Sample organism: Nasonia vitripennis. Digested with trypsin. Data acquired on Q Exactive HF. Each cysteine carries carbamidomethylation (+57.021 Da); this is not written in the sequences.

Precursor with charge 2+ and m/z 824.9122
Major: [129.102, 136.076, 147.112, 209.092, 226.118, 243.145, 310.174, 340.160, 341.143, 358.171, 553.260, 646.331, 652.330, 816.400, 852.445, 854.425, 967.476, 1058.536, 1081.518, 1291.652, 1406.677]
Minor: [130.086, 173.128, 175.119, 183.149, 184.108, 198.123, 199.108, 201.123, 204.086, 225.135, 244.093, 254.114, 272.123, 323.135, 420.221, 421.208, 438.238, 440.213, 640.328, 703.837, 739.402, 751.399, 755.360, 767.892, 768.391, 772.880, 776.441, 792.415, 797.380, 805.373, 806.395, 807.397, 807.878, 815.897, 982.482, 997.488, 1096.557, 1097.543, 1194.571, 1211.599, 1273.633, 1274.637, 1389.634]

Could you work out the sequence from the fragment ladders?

The precursor's neutral mass is 1647.810 Da, given m/z 824.9122 and charge 2+.

Here is the y series, read from the C-terminus and starting from water plus a proton (19.018):
y1 147.112: +128.094 = K
y2 310.174: +163.062 = Y
y3 438.238: +128.064 = Q
y4 553.260: +115.022 = D
y5 652.330: +99.070 = V
y6 751.399: +99.069 = V
y7 852.445: +101.046 = T
y8 967.476: +115.031 = D
y9 1081.518: +114.042 = N
y11 1291.652: +210.134 = tentatively L/I + P, order unknown
y12 1406.677: +115.025 = D
From the end of the y ladder to the whole peptide (MH+): 242.14 = tentatively E + L/I, or K + N, order unknown

b ladder, starting at 1.007 for a proton, read from the N-terminus:
b2 243.145: +242.138 = tentatively E + L/I, or K + N, order unknown
b3 358.171: +115.026 = D
b(n) 797.380: +439.209 = an unassigned stretch
b(n) 997.488: +200.108 = tentatively L/I + S, or T + V, order unknown
b(n) 1096.557: +99.069 = V
b(n) 1211.599: +115.042 = D
(MH+ - H2O) less the final b ion: 419.21 = an unassigned stretch

Combined: (242.138 Da)D(210.134 Da)NDTVVDQYK. These steps give only the mass of each gap.

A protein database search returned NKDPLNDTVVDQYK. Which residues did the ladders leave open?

NK accounts for the 242.138 gap (calc. 242.138).
PL accounts for the 210.134 gap (calc. 210.137).
Calculated mass 1647.810 Da; observed 1647.810 Da.

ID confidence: 0.99
Fragment ions: 129.102 y1-H2O, 130.086 y1-NH3, 136.076 immonium Y, 147.112 y1, 173.128 TV-CO internal, 201.123 TV internal, 225.135 b2-H2O, 226.118 b2-NH3, 243.145 b2, 244.093 DQ internal, 310.174 y2, 340.160 b3-H2O, 341.143 b3-NH3, 358.171 b3, 420.221 y3-H2O, 421.208 y3-NH3, 438.238 y3, 440.213 DPLN internal, 553.260 y4, 640.328 PLNDTV internal, 646.331 y11^2, 652.330 y5, 703.837 y12^2, 751.399 y6, 767.892 y13^2, 768.391 y13^2 iso1, 797.380 b7, 815.897 p-H2O^2, 816.400 p-NH3^2, 852.445 y7, 967.476 y8, 997.488 b9, 1081.518 y9, 1096.557 b10, 1194.571 b11-NH3, 1211.599 b11, 1273.633 y11-H2O, 1274.637 y11-NH3, 1291.652 y11, 1389.634 y12-NH3, 1406.677 y12